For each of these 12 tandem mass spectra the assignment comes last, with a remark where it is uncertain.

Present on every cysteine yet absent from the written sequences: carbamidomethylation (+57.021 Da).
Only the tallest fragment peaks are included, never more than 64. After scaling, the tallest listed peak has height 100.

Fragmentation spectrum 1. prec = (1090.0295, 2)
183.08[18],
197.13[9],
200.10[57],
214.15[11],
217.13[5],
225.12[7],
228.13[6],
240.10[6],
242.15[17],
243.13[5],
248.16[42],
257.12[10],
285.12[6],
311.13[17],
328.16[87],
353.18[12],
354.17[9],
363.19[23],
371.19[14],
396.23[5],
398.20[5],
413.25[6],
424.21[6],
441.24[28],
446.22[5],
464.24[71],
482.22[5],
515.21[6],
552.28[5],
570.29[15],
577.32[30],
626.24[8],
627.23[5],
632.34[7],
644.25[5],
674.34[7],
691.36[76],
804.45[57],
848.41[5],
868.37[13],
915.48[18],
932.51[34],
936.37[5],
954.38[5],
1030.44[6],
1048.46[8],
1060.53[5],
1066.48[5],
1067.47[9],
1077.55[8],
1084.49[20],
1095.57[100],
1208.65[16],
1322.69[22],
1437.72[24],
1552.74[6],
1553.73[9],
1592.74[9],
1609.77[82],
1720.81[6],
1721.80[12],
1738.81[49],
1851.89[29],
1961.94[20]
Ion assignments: none made
Sequence: no confident match

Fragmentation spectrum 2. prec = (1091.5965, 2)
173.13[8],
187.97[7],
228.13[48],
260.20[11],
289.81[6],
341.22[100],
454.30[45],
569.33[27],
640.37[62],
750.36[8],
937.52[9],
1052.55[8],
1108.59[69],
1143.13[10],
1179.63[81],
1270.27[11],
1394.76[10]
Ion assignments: none made
Sequence: unknown

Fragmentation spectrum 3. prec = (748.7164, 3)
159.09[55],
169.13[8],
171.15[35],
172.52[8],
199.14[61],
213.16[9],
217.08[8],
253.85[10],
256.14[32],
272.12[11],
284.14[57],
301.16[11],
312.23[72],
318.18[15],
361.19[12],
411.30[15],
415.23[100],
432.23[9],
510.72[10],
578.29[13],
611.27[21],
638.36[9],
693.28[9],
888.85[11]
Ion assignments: none made
Sequence: not identified

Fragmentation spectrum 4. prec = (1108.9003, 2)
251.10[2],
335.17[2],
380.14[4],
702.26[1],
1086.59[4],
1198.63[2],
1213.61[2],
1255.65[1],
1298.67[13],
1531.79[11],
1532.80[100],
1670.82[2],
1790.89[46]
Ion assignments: none made
Sequence: unidentified

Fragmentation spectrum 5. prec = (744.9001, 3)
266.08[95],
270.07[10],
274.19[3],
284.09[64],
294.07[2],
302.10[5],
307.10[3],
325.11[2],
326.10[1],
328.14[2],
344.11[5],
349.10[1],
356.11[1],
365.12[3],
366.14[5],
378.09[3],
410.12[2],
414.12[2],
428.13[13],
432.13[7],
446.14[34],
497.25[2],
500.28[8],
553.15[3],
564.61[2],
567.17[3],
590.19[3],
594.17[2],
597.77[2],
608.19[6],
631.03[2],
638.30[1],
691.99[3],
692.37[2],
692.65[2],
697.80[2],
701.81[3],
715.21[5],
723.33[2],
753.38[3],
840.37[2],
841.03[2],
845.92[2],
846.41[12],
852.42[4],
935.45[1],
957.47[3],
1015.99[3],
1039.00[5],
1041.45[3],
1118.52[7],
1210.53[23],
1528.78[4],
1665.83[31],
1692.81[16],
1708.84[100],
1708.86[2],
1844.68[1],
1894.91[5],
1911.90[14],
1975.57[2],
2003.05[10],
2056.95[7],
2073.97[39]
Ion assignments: none made
Sequence: not identified

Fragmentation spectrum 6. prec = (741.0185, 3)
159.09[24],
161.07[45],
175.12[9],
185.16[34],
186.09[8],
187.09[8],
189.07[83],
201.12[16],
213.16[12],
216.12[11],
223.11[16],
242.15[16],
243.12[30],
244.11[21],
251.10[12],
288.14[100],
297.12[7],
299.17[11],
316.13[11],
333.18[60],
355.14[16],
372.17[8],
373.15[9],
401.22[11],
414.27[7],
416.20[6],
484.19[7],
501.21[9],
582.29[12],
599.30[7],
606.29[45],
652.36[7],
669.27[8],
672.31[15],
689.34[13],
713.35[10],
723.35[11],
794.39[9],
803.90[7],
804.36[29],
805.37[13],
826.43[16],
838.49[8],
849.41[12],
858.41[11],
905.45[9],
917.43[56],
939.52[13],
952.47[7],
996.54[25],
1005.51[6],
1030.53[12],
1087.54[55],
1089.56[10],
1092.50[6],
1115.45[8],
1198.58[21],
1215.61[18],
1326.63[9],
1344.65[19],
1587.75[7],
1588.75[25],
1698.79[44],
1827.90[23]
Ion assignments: none made
Sequence: no reliable match

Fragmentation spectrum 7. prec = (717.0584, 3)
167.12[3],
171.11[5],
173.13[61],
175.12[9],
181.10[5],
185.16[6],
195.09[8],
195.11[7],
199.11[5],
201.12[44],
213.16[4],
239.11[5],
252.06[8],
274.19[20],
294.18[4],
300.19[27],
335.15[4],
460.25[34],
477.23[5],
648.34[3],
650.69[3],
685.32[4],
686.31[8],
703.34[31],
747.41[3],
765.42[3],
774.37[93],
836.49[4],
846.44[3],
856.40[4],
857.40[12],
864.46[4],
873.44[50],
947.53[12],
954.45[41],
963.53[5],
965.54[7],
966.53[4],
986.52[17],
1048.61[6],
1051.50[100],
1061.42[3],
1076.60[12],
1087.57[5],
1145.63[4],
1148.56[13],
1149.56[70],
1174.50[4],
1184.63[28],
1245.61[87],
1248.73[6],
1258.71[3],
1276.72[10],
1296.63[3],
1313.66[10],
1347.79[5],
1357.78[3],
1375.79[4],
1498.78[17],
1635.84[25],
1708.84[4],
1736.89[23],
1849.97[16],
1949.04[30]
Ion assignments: none made
Sequence: unidentified

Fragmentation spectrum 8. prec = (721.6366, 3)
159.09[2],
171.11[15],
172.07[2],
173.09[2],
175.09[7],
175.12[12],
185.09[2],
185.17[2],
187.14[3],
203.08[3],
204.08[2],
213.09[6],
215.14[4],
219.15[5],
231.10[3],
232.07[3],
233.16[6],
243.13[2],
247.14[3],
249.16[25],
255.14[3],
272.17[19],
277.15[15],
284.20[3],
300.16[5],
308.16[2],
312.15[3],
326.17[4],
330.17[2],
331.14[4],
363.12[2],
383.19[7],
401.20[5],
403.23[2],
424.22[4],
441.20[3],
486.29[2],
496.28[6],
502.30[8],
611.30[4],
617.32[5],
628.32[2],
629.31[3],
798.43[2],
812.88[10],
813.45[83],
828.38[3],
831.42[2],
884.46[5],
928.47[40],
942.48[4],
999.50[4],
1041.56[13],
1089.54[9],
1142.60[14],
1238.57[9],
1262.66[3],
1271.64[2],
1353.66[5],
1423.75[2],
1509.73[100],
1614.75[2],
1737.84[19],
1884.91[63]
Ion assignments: none made
Sequence: none found

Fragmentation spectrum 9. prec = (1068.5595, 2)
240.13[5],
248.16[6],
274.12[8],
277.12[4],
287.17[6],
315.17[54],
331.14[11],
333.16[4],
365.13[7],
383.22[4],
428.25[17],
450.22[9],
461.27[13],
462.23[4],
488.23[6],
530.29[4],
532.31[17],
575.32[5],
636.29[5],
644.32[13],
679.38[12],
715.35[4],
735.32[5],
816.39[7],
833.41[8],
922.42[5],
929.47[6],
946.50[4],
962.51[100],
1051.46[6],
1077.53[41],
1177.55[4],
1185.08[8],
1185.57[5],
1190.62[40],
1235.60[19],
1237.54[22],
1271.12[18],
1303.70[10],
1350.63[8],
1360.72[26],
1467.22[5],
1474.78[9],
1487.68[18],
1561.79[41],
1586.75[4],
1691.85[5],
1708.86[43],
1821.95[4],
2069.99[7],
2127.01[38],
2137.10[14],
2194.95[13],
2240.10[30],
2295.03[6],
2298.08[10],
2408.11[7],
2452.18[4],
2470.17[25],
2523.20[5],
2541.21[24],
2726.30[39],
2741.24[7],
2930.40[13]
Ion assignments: none made
Sequence: unassigned

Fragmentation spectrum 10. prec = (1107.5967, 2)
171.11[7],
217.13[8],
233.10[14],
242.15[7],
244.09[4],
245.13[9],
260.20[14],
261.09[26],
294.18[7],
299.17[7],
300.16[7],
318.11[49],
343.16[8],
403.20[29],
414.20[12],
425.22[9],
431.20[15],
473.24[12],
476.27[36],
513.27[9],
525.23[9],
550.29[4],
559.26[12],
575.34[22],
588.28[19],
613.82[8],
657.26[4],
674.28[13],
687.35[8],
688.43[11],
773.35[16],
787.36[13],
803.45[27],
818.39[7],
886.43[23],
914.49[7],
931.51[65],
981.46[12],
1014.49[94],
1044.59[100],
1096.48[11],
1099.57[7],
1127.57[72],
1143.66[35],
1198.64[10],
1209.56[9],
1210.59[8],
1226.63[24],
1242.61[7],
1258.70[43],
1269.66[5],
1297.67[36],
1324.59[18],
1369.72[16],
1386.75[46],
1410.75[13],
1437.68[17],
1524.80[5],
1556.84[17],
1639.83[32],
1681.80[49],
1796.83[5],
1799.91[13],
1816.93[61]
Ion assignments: none made
Sequence: not identified

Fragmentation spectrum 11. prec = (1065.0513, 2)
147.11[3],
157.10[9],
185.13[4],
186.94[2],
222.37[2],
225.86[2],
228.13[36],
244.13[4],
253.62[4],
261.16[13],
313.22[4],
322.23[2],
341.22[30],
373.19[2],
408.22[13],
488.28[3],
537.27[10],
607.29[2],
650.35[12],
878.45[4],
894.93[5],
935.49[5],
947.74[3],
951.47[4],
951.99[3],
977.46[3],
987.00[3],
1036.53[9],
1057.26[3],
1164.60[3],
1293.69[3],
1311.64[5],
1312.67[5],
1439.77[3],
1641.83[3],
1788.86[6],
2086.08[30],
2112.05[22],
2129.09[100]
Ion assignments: none made
Sequence: unassigned

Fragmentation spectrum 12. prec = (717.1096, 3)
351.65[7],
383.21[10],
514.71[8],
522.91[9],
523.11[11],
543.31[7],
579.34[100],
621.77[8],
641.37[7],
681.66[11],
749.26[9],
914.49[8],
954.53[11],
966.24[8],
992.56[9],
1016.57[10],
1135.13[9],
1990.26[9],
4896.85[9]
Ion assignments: none made
Sequence: unknown

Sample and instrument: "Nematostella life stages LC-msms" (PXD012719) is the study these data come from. The sample derives from Nematostella vectensis. The study compares proteomes, especially toxin abundances, across life stages of the sea anemone Nematostella vectensis. Unfertilized eggs (4 replicates) were re-run separately from other stages to avoid carry-over of abundant adult toxins, and one adult female sample was re-run for comparability with the earlier dataset. Cleaved with trypsin. The spectra were recorded on Q Exactive. Fragment m/z values are singly charged equivalents where a charge could be assigned, and as recorded otherwise.